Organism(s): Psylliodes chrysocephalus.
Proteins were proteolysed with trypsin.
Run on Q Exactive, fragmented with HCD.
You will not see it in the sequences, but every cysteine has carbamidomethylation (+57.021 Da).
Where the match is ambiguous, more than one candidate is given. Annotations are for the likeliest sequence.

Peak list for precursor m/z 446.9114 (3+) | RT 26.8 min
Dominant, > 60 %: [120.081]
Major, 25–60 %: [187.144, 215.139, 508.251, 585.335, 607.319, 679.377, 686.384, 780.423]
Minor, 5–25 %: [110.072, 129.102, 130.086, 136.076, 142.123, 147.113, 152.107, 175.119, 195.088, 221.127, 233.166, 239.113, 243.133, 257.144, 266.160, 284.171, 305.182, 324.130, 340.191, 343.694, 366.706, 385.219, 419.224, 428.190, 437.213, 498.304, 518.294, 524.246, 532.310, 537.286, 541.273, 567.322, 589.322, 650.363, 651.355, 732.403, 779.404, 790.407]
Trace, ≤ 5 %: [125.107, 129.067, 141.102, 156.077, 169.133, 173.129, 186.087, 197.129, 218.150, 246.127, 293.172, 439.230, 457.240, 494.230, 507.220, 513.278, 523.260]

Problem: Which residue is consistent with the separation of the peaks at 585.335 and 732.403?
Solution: Observed difference: 147.068. Matching residue: phenylalanine (F). Residue mass: 147.068.

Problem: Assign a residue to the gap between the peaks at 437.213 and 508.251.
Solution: The spacing of 71.038 matches alanine (A), whose residue mass is 71.037.

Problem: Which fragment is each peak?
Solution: 147.113 y(1) | 284.171 y(2) | 385.219 y(3) | 498.304 y(4) | 585.335 y(5) | 293.172 y(5)^2 | 732.403 y(6) | 366.706 y(6)^2 | 195.088 b(2) | 324.130 b(3) | 437.213 b(4) | 508.251 b(5) | 607.319 b(6) | 129.102 y(1)-H2O | 130.086 y(1)-NH3 | 266.160 y(2)-H2O | 567.322 y(5)-H2O | 239.113 int(TH) | 243.133 int(EI) | 439.230 int(SLTH) | 110.072 imm. H | 120.081 imm. F

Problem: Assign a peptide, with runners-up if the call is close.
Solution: {"GHEIAVFSLTHK": 0.99}
Likely interfering peptide: LTFINSAK (2+), giving 215.139 b(2) | 218.150 y(2) | 305.182 y(3) | 419.224 y(4) | 532.310 y(5) | 679.377 y(6) | 780.423 y(7)